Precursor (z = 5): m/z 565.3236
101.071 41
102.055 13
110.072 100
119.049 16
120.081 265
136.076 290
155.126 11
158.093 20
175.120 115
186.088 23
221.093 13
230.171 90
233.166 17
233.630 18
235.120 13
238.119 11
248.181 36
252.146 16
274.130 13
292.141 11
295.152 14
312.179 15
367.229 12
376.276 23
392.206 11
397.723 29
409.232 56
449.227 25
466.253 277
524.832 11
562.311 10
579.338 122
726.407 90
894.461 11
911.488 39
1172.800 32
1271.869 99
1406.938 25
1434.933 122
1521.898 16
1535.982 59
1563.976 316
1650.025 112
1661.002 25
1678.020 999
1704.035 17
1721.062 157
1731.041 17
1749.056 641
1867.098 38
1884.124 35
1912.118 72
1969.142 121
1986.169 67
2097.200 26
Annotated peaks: [(101.07, "imm Q"), (102.06, "imm E"), (110.07, "imm H"), (120.08, "imm F"), (136.08, "imm Y"), (158.09, "y(1)-NH3+"), (175.12, "y(1)+"), (186.09, "internal NA"), (221.09, "internal YG"), (230.17, "cleaved tag"), (233.63, "y(4)++"), (235.12, "internal PH"), (292.14, "internal GPH"), (295.15, "y(2)-NH3+"), (312.18, "y(2)+"), (392.21, "y(3)-NH3+"), (409.23, "y(3)+"), (449.23, "y(4)-NH3+"), (466.25, "y(4)+"), (562.31, "y(5)-NH3+"), (579.34, "y(5)+"), (726.41, "y(6)+"), (894.46, "y(8)-NH3+"), (911.49, "y(8)+"), (1172.80, "b(4)+"), (1271.87, "b(5)+"), (1406.94, "a(6)+"), (1434.93, "b(6)+"), (1535.98, "a(7)+"), (1563.98, "b(7)+"), (1650.03, "a(8)+"), (1661.00, "b(8)-NH3+"), (1678.02, "b(8)+"), (1721.06, "a(9)+"), (1731.04, "b(9)-H2O+"), (1749.06, "b(9)+"), (1884.12, "a(10)+"), (1912.12, "b(10)+"), (1969.14, "b(11)+"), (2097.20, "b(12)+")]
Potential peptides:
1. [TMT6plex]-EK[TMT6plex]K[TMT6plex]VVYENAYGQFIGPHR [99%]
Modified residues: a TMT 6/10/11-plex tag on the N-terminus, a TMT 6/10/11-plex tag on K2 and a TMT 6/10/11-plex tag on K3; Precursor error: -1.1 ppm; Intensity explained: 93%; Bonds covered: 14 of 17; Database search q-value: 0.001; Protein match: Thioredoxin reductase 1, cytoplasmic (TXNRD1, Q16881); Location: 272-289; Organism: Homo sapiens; Measured neutral mass: 2821.582 Da; Stretches of unproven order: E1-V4

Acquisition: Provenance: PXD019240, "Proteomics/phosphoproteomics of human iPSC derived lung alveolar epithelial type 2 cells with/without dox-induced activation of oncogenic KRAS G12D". This sample is of Homo sapiens origin. Protease for the digest: trypsin. The experiment used Q Exactive HF-X as its mass spectrometer. Processing: isotope clusters collapsed and converted to charge 1; other peaks left as measured.